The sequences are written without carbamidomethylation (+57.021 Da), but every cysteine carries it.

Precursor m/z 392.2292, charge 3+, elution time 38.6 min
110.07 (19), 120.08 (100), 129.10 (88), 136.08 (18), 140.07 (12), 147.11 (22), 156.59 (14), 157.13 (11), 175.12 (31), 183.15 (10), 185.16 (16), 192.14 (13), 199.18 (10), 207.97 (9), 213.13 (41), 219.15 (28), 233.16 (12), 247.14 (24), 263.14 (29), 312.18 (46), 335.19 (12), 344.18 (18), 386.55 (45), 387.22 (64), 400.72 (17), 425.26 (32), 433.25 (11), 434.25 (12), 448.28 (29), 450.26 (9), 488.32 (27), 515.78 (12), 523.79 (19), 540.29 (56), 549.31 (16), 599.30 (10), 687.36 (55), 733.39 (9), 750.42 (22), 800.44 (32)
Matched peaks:
110.07,immonium H
120.08,immonium F
156.59,y2^2
175.12,y1
213.13,y3^2
219.15,internal FV-CO
247.14,internal FV
312.18,y2
344.18,y5^2
386.55,prec-NH3^3
400.72,y6^2
425.26,y3
450.26,y7^2
488.32,b4
523.79,y8^2
540.29,y4
687.36,y5
733.39,b6-NH3
750.42,b6
800.44,y6
Interpretation: KFVIFDLHR
Match probability: 0.99
Modified residues: none | Calculated monoisotopic mass: 1173.6659 Da | Intensity explained: 61% | Bond coverage: 8 of 8 | Measured neutral mass: 1173.666 Da | Order not shown by the fragments: none

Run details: Sample details: run type: standard. Fragment ions were generated by HCD. No biological sample was used; the peptides were synthesised.